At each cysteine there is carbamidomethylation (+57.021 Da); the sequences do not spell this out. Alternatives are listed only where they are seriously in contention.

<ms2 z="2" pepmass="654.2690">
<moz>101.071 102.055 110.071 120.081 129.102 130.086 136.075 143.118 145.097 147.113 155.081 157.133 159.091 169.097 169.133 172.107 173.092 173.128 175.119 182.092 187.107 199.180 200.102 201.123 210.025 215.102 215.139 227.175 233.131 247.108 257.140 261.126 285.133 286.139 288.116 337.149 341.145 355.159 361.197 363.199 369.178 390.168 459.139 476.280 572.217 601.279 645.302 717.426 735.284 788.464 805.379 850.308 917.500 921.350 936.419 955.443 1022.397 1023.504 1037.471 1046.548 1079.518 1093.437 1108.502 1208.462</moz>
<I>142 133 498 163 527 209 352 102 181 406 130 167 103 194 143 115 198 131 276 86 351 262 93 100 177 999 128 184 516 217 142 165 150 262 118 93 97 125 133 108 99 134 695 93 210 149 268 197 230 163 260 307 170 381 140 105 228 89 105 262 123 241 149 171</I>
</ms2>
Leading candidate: VDAEAS[Phospho]KS[Phospho]VNK (secure, 99%)
Mass error: +2.1 ppm
Explained intensity: 26%
Order not fixed by the main ion series: E4-N10
Assignments:
mz,ion
102.055,imm. E
129.102,y1-18
130.086,y1-17
147.113,y1
187.107,a2
215.102,b2
286.139,b3
1022.397,y8
1093.437,y9
1208.462,y10

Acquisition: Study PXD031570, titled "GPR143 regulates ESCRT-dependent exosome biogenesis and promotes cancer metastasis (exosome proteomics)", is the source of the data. The sample was sourced from Homo sapiens. Conditions of this sample: strain: MCF7; material: exosomes. Spectrometer: Q Exactive.